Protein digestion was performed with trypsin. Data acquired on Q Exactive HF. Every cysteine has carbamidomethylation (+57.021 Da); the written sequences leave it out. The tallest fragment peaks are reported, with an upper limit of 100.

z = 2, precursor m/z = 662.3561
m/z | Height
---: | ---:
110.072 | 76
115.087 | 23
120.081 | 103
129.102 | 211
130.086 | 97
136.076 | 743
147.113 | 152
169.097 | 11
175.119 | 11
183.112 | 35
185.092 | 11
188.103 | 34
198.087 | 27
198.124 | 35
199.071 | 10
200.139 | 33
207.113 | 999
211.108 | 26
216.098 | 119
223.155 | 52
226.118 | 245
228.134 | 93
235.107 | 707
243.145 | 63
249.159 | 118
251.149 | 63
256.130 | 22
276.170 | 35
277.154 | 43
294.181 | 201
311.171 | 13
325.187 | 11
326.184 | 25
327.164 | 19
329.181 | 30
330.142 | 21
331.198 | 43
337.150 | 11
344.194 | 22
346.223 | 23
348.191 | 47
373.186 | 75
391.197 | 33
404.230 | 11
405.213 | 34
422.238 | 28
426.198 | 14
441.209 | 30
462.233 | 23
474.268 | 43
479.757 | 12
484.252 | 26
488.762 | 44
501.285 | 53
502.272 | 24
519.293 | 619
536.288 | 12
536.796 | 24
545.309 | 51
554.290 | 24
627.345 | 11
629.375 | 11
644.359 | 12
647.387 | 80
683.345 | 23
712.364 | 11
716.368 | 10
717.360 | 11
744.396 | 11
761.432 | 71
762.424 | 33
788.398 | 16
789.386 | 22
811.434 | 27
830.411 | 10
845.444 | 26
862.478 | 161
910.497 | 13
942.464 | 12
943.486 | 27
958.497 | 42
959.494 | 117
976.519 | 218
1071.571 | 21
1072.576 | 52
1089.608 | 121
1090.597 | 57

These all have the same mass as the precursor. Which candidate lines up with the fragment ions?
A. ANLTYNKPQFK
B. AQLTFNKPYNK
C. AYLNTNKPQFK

C - AYLNTNKPQFK. b and y ions with a match: 6 for A, 2 for B and 14 for C.

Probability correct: 99%
Fragment assignments: 120.081 Imm-F, 129.102 y1-H2O+, 130.086 y1-NH3+, 136.076 Imm-Y, 147.113 y1+, 188.103 internal-NT-CO, 198.087 internal-NT-H2O, 198.124 internal-PQ-CO, 200.139 internal-LN-CO, 207.113 a2+, 216.098 internal-NT, 226.118 internal-PQ, 228.134 internal-LN, 235.107 b2+, 243.145 internal-NK, 276.170 y2-H2O+, 277.154 y2-NH3+, 294.181 y2+, 311.171 internal-LNT-H2O, 326.184 internal-TNK-H2O, 329.181 internal-LNT, 330.142 internal-NTN, 344.194 internal-TNK, 348.191 b3+, 373.186 internal-PQF, 391.197 internal-YLN, 404.230 y3-H2O+, 405.213 y3-NH3+, 422.238 y3+, 462.233 b4+, 479.757 y8-H2O++, 488.762 y8++, 501.285 y4-H2O+, 519.293 y4+, 536.796 y9-NH3++, 545.309 y9++, 647.387 y5+, 744.396 y6-NH3+, 761.432 y6+, 788.398 b7-NH3+, 845.444 y7-NH3+, 862.478 y7+, 959.494 y8-NH3+, 976.519 y8+, 1072.576 y9-NH3+, 1089.608 y9+